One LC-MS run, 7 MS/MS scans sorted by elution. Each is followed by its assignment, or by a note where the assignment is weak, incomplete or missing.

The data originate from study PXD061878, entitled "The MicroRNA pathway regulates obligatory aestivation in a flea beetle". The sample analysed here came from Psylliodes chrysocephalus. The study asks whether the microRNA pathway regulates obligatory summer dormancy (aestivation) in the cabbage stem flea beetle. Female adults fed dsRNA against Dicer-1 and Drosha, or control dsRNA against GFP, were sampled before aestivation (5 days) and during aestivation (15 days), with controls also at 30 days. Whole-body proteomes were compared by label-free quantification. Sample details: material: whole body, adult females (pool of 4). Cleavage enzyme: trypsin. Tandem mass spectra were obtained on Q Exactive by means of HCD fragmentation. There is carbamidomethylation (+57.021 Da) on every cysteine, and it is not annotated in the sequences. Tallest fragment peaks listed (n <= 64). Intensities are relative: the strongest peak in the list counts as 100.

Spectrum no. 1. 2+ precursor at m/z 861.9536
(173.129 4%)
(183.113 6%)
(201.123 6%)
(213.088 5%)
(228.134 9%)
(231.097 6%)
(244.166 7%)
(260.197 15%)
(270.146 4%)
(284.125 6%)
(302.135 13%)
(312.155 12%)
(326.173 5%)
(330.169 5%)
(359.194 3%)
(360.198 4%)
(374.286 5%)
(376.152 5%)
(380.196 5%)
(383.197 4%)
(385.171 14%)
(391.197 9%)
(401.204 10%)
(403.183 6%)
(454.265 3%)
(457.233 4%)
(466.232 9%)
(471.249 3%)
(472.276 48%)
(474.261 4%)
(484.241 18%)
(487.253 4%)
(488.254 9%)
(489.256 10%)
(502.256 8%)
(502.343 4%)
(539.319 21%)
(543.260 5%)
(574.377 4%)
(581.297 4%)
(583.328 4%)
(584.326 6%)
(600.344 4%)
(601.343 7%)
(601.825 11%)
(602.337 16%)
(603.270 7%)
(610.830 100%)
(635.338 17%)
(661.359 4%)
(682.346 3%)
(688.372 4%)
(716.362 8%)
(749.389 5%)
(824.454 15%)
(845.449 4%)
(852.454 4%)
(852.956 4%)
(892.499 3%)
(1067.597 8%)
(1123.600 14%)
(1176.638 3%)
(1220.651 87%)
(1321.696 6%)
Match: VTEATPPTTPSTPPTPK as its M+1 isotope
Confidence: 99%
PTMs: none
Theoretical neutral mass: 1720.8883 Da
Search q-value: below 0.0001
From protein: Glycogenin (PSYICH_LOCUS4187, A0A9P0CGW5)
Protein positions: 912-928
Neutral mass: 1721.893 Da (M+1 peak)
Fragment assignments: 610.830 y12²⁺, 1220.651 y12, 539.319 y5, 484.241 b5-H2O, 824.454 y8, 1123.600 y11, 302.135 internal-TEA, 312.155 b3-H2O, 601.825 y12-H2O²⁺, 401.204 b4, 502.256 b5, 244.166 y2, 201.123 b2, 403.183 internal-TEAT, 231.097 internal-TE, 183.113 b2-H2O, 1321.696 y13, 284.125 internal-TEA-H2O, 213.088 internal-TE-H2O, 330.169 b3, 852.956 prec-H2O²⁺+i, 581.297 b6-H2O, 173.129 a2, 852.454 prec-H2O²⁺, 661.359 y13²⁺, 270.146 internal-ATP, 383.197 b4-H2O

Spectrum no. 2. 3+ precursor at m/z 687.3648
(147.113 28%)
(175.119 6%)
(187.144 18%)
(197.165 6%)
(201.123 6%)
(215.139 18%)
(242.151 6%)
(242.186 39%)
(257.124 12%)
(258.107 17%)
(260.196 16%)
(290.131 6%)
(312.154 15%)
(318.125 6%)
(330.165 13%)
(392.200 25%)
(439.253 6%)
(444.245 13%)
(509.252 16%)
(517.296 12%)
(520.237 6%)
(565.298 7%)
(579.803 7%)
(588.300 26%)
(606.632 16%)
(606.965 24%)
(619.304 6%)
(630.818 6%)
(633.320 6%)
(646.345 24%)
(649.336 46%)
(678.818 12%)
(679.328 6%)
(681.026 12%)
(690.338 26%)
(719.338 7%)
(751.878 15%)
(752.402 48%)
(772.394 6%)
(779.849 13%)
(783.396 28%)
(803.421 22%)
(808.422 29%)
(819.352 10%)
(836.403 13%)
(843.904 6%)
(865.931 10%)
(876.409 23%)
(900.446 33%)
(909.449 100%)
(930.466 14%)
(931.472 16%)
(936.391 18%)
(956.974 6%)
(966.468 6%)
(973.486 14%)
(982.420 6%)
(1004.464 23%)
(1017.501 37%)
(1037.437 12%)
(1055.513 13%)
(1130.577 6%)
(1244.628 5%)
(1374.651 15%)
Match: LKSDLKDEISFHEEQIK as its M+1 isotope
Confidence: 99%
PTMs: none
Theoretical neutral mass: 2058.0633 Da
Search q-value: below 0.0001
From protein: ATP synthase F1 subunit epsilon (PSYICH_LOCUS4529, A0A9P0CNU1)
Protein positions: 68-84
Neutral mass: 2059.073 Da (M+1 peak)
Fragment assignments: 909.449 y15²⁺, 649.336 y16³⁺, 242.186 b2, 1017.501 y8, 900.446 b15²⁺, 808.422 y13²⁺, 783.396 y6, 147.113 y1, 392.200 y6²⁺, 606.965 y15³⁺+i, 646.345 y5, 258.107 internal-EQ, 509.252 y8²⁺, 606.632 y15³⁺, 260.196 y2, 931.472 y7+i, 1374.651 y11, 312.154 internal-EIS-H2O, 751.878 y12²⁺, 973.486 y16²⁺, 930.466 y7, 330.165 internal-EIS, 836.403 b14²⁺, 444.245 b4, 517.296 y4, 681.026 prec-H2O³⁺, 678.818 y11-H2O²⁺, 865.931 y14²⁺, 565.298 b10²⁺, 956.974 b16²⁺, 1130.577 y9, 242.151 internal-QI, 679.328 y11-NH3²⁺, 201.123 internal-IS

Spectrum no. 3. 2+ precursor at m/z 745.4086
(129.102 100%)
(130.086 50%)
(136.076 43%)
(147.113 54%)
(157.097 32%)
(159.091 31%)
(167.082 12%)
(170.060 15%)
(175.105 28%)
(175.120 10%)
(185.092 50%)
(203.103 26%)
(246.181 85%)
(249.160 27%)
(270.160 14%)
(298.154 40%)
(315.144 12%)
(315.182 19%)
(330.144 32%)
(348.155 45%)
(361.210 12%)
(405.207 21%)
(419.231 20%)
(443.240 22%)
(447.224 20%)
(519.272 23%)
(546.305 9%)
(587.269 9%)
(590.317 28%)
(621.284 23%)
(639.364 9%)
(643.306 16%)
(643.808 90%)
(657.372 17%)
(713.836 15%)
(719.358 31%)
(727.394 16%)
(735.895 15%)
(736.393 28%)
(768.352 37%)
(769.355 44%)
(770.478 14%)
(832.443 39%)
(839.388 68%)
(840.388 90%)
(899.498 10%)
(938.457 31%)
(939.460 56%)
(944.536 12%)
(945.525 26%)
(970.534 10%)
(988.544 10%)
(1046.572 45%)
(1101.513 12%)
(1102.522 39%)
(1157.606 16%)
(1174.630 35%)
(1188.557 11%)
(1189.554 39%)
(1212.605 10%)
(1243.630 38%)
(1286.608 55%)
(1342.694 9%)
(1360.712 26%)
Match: KWQTLIEASADVK as its M+1 isotope
Confidence: 99%
PTMs: none
Theoretical neutral mass: 1487.7984 Da
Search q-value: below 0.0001
From protein: Small ribosomal subunit protein eS1 (PSYICH_LOCUS12057, A0A9P0D2A2)
Protein positions: 119-131
Neutral mass: 1488.803 Da (M+1 peak)
Fragment assignments: 129.102 y1-H2O, 246.181 y2, 147.113 y1, 130.086 y1-NH3, 1046.572 y10, 298.154 b2-NH3, 832.443 y8, 1243.630 b11, 1174.630 y11, 159.091 immonium W, 719.358 y7, 590.317 y6, 736.393 prec-NH3²⁺, 1360.712 y12, 945.525 y9, 519.272 y5, 443.240 b3, 315.182 b2, 657.372 b5, 1157.606 y11-NH3, 735.895 prec-H2O²⁺, 361.210 y3, 899.498 b7, 970.534 b8, 1342.694 b12, 639.364 b5-H2O

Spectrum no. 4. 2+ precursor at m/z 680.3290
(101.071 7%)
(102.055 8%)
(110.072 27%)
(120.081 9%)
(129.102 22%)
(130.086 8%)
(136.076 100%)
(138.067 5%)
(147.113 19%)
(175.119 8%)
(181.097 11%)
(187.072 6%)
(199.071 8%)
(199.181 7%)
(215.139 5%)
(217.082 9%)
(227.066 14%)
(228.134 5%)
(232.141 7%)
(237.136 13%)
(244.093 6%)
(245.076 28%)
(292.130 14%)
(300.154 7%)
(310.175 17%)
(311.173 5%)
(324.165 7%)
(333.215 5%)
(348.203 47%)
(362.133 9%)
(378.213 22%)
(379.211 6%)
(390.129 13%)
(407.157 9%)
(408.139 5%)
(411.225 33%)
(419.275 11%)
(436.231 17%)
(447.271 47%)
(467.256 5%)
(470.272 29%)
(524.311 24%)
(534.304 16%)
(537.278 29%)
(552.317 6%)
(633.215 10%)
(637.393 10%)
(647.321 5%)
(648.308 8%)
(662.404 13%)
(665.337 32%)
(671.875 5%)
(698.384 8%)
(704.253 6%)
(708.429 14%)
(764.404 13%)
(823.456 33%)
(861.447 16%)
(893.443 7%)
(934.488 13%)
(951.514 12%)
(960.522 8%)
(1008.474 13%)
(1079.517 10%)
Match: EDYQDAIITYK as its M+1 isotope
Confidence: 99%
PTMs: none
Theoretical neutral mass: 1357.6402 Da
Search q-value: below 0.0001
From protein: Fatty acid desaturase domain-containing protein (PSYICH_LOCUS1723, A0A9P0G8C7)
Protein positions: 337-347
Neutral mass: 1358.643 Da (M+1 peak)
Fragment assignments: 136.076 immonium Y, 823.456 y7, 411.225 y3, 245.076 b2, 524.311 y4, 129.102 y1-H2O, 147.113 y1, 310.175 y2, 292.130 internal-YQ, 227.066 b2-H2O, 708.429 y6, 934.488 y8-NH3, 390.129 b3-H2O, 951.514 y8, 637.393 y5, 633.215 b5-H2O, 217.082 a2, 407.157 internal-DYQ, 130.086 y1-NH3, 102.055 a1, 101.071 immonium Q, 300.154 internal-DAI, 244.093 internal-QD, 187.072 internal-DA, 704.253 b6-H2O, 467.256 y8-H2O²⁺, 215.139 internal-IT, 408.139 b3

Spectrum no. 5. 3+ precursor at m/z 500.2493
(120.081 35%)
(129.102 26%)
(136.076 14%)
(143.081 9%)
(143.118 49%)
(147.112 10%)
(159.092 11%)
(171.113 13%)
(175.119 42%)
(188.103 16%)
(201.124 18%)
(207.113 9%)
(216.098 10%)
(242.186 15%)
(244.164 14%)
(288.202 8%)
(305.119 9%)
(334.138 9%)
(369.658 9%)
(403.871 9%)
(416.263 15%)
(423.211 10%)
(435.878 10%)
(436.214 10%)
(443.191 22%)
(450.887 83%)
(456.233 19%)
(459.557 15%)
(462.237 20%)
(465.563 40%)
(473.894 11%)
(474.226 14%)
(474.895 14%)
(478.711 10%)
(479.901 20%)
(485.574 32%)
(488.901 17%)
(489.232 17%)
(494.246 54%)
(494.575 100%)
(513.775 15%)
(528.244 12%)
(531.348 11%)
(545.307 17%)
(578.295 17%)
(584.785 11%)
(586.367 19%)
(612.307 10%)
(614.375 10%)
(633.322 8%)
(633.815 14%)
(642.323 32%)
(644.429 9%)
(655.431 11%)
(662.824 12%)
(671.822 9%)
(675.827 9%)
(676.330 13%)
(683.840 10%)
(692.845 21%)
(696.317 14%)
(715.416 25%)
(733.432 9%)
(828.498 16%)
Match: NTQEALAFAVLQR + a calcium ion in place of two protons (+37.947 Da) (site open)
Confidence: 90%
From protein: Cytochrome b-c1 complex subunit 2, mitochondrial (PSYICH_LOCUS1411, A0A9P0G6Y1)
Protein positions: 273-285
Neutral mass: 1497.726 Da
Fragment assignments: 494.575 prec-NH3³⁺, 494.246 prec-H2O³⁺, 175.119 y1, 120.081 immonium F, 642.323 y11²⁺, 692.845 y12²⁺, 462.237 y12³⁺, 586.367 y5, 578.295 y10²⁺, 188.103 a2, 416.263 y3, 633.815 y11-NH3²⁺, 683.840 y12-H2O²⁺, 216.098 b2, 733.432 y6, 633.322 y11-H2O²⁺

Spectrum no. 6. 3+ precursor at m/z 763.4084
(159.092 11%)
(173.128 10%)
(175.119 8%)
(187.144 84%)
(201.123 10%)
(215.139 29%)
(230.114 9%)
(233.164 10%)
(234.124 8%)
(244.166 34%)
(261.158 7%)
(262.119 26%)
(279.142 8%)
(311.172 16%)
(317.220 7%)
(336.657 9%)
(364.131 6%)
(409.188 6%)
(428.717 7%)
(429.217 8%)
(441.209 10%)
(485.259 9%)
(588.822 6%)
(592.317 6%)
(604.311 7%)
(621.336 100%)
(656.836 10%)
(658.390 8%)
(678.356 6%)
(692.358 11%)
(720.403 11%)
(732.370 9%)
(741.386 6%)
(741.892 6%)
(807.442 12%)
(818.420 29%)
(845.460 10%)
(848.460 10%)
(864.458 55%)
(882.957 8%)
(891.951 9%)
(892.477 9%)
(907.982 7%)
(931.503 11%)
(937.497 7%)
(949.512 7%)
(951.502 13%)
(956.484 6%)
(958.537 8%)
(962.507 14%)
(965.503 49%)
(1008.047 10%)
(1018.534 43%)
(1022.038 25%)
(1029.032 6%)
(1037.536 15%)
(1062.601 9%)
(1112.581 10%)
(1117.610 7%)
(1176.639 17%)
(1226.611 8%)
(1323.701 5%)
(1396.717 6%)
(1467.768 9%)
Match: RREDDIAIVN(+0.98)EAVNVSFLPK as its M+2 isotope
Confidence: 50%
Next best: something else, probability 50%
Neutral mass: 2287.203 Da (M+2 peak)
Fragment assignments: 965.503 b17²⁺, 244.166 y2, 1022.038 b18²⁺, 951.502 b8-H2O, 692.358 b12²⁺, 656.836 b11²⁺, 336.657 b5²⁺, 485.259 b8²⁺, 891.951 b16²⁺, 882.957 b16-H2O²⁺, 429.217 b7²⁺+i, 279.142 b4²⁺, 428.717 b7²⁺, 956.484 b17-H2O²⁺, 741.892 b13²⁺, 592.317 b10²⁺

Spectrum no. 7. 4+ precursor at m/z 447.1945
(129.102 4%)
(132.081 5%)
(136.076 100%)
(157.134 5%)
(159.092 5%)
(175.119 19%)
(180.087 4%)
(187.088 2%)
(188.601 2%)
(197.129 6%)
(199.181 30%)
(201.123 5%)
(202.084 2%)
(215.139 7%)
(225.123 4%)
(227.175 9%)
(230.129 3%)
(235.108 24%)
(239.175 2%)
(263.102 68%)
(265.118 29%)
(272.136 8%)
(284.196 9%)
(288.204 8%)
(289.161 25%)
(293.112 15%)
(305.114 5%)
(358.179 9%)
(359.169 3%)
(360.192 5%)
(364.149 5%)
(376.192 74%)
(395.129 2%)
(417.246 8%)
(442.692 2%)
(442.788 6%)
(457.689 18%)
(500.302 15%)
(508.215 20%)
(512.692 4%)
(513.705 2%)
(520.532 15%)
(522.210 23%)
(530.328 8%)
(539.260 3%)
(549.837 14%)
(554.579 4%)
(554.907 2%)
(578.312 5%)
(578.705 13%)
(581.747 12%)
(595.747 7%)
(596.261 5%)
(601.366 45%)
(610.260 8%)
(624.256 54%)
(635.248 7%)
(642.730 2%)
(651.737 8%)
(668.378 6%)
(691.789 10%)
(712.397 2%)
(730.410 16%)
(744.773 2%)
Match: LIAWYDNEFGYSNR with a calcium ion in place of two protons (+37.947 Da); the site is not settled
Confidence: 90%
From protein: Glyceraldehyde-3-phosphate dehydrogenase (PSYICH_LOCUS6819, A0A9P0CV10)
Protein positions: 307-320
Neutral mass: 1784.749 Da
Fragment assignments: 136.076 immonium Y, 376.192 y3, 199.181 a2, 289.161 y2, 175.119 y1, 227.175 b2, 358.179 y3-H2O, 651.737 y10²⁺, 272.136 y2-NH3, 159.092 immonium W, 180.087 y3-NH3²⁺, 539.260 y4, 359.169 y3-NH3, 744.773 y11²⁺, 188.601 y3²⁺, 442.692 prec-H2O⁴⁺, 642.730 y10-H2O²⁺